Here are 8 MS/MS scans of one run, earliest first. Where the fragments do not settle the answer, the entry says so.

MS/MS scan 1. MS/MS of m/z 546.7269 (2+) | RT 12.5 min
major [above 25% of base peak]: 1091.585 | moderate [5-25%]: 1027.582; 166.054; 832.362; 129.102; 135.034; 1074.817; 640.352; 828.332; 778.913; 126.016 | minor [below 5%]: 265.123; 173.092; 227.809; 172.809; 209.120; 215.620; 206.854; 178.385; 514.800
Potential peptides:
  MESSHQQVM(ox): 0.90
Organism: Homo sapiens
Assignments:
- y1, 166.054
- y2, 265.123
- y7, 832.362
- b7, 828.332

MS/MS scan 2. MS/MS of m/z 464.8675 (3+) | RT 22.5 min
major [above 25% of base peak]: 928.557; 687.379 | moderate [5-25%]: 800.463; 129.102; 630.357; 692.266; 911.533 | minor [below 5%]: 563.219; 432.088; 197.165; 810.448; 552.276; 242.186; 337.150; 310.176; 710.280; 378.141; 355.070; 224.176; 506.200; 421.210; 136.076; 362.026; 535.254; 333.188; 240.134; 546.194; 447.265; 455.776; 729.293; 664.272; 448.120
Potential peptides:
  EEHQGEMNQKY: 0.90
Organism: Homo sapiens
Assignments:
- y2, 310.176
- y4, 552.276
- b6, 710.280
- y3-17, 421.210
- y4-17, 535.254
- b3-18, 378.141
- b4-18, 506.200
- b5-18, 563.219
- b6-18, 692.266
- imm Y, 136.076

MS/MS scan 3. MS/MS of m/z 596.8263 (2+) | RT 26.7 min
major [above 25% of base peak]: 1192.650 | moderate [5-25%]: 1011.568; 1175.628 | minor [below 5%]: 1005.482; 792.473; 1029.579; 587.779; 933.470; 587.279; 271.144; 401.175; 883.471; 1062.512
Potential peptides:
  REDNVIRKY: 0.90
Organism: Homo sapiens
Assignments:
- y6, 792.473
- b3, 401.175
- b7, 883.471
- b8, 1011.568
- parent, 1192.650

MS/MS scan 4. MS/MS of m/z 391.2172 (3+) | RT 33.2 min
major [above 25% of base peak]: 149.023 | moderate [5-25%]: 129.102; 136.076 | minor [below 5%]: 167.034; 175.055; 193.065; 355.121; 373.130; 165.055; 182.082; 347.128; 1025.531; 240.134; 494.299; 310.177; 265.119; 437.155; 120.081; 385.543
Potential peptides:
  KEYEKALKY: 0.90
Organism: Homo sapiens
Assignments:
- y1, 182.082
- y2, 310.177
- y4, 494.299
- y8-18, 1025.531
- b2-18, 240.134
- parent-17^3+, 385.543
- imm Y, 136.076

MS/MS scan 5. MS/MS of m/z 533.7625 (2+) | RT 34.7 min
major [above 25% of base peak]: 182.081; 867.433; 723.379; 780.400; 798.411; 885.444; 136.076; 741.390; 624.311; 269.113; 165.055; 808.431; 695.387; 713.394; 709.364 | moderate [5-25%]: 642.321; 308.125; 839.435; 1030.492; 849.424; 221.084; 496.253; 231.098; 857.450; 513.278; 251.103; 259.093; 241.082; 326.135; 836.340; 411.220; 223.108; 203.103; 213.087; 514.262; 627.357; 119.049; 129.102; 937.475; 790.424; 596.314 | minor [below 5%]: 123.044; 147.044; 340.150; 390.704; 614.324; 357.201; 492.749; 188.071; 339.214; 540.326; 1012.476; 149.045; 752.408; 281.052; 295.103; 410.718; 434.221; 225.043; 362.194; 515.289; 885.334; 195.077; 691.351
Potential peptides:
  EEVRQVGSY: 0.99
Organism: Homo sapiens
Assignments:
- y1, 182.081
- y2, 269.113
- y3, 326.135
- y6, 709.364
- y7, 808.431
- y8, 937.475
- b2, 259.093
- b4, 514.262
- b5, 642.321
- b6, 741.390
- b7, 798.411
- b8, 885.444
- y2-18, 251.103
- y3-18, 308.125
- y6-18, 691.351
- y7-18, 790.424
- b2-18, 241.082
- b3-18, 340.150
- b4-18, 496.253
- b5-18, 624.311
- b6-18, 723.379
- b6-18^2+, 362.194
- b7-18, 780.400
- b7-18^2+, 390.704
- b8-18, 867.433
- b8-18^2+, 434.221
- a2, 231.098
- a5, 614.324
- a6, 713.394
- a8, 857.450
- EVRQ internal, 513.278
- imm Y, 136.076

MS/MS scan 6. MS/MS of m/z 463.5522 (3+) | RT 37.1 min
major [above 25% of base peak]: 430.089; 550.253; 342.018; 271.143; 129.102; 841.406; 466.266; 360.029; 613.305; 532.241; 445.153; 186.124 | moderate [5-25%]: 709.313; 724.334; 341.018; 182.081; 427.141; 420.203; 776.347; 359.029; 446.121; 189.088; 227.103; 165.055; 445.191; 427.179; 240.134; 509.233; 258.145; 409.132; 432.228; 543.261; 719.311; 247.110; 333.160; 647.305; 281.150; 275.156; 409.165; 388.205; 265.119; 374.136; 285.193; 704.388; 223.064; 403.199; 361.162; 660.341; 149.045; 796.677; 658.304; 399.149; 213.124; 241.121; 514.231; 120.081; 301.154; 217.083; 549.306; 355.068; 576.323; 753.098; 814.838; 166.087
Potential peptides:
  KEYEPEM(ox)GKVY: 0.99
Assignments:
- y1, 182.081
- y2, 281.150
- y4, 466.266
- y5, 613.305
- y7^2+, 420.203
- b2, 258.145
- b4, 550.253
- b5, 647.305
- b6, 776.347
- y5-64, 549.306
- y6-18, 724.334
- y7-64^2+, 388.205
- b2-18, 240.134
- b2-17, 241.121
- b3-18, 403.199
- b4-18, 532.241
- GKV internal, 285.193
- M(ox)GK internal, 333.160
- PEM(ox) internal, 374.136
- M(ox)GKV internal, 432.228

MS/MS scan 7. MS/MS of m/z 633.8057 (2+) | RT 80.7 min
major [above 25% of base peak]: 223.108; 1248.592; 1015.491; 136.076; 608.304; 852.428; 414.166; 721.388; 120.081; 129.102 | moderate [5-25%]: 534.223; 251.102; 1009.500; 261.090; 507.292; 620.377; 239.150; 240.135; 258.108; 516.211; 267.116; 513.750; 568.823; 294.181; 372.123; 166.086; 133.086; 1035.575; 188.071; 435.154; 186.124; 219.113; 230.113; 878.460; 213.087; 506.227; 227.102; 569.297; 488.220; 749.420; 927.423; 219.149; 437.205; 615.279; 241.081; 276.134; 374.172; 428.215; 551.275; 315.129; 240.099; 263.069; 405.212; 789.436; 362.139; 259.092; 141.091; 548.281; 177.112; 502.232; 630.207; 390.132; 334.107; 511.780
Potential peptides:
  QEMEELGKVGF: 0.99
Organism: Homo sapiens
Assignments:
- y1, 166.086
- y2, 223.108
- y5, 507.292
- y6, 620.377
- y7, 749.420
- y8, 878.460
- y9, 1009.500
- b2, 258.108
- b2-18, 240.099
- b2-17, 241.081
- b3-17, 372.123
- b5-17, 630.207
- b8-18, 927.423
- b9-18^2+, 513.750
- a2, 230.113
- EME internal, 390.132
- imm F, 120.081

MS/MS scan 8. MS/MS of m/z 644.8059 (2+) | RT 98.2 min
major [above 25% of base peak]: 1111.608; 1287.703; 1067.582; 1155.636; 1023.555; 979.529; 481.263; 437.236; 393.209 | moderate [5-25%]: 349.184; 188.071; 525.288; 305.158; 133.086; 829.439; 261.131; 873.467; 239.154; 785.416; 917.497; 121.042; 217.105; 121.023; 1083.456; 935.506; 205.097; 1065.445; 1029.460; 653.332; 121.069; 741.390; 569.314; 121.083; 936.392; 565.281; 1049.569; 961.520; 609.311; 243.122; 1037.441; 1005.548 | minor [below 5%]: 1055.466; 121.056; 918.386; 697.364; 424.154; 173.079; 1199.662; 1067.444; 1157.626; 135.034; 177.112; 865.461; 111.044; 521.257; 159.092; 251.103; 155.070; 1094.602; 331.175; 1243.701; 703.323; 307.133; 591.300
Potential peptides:
  M(ox)EFLFNKTGW: 0.60
Assignments:
- y1, 205.097
- y7, 865.461
- b3, 424.154
- imm W, 159.092

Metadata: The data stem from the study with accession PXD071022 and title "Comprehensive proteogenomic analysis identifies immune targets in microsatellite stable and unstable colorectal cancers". This one is from Homo sapiens. Conditions of this sample: material: primary tumor tissue (sigmoid colon); clinical group: colon adenocarcinoma; extract: HLA class I peptides (W6/32 immunoprecipitation). The peptides were not produced by a protease digestion step. Acquisition instrument: Orbitrap Ascend.